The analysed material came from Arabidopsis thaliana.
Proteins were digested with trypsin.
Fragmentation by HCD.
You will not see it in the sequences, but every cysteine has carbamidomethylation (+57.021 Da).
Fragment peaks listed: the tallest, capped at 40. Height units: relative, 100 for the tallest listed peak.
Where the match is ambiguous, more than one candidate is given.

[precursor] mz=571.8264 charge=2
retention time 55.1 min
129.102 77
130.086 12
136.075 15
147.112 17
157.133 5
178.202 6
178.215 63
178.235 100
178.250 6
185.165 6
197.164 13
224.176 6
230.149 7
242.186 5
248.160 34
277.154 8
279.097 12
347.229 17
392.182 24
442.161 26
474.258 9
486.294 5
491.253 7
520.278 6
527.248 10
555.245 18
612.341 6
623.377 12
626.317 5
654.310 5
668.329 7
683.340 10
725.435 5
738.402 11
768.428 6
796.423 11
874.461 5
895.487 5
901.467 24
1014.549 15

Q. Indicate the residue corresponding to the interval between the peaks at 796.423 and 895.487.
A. That is a gap of 99.064, so it matches valine (V) (residue mass 99.068).

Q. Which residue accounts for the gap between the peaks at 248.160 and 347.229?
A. A residue mass of 99.068, that of valine (V), matches the observed gap of 99.069.

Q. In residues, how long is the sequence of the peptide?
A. Number of residues: 9.

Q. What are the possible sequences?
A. KLYDYLVTK - 99%

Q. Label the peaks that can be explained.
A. 129.102 = y1-H2O+ | 130.086 = y1-NH3+ | 136.075 = immonium Y | 147.112 = y1+ | 224.176 = b2-H2O+ | 230.149 = y2-H2O+ | 242.186 = b2+ | 248.160 = y2+ | 347.229 = y3+ | 392.182 = internal LYD | 442.161 = internal YDY | 491.253 = internal DYLV | 520.278 = b4+ | 555.245 = internal LYDY | 623.377 = y5+ | 683.340 = b5+ | 738.402 = y6+ | 768.428 = a6+ | 796.423 = b6+ | 895.487 = b7+ | 901.467 = y7+ | 1014.549 = y8+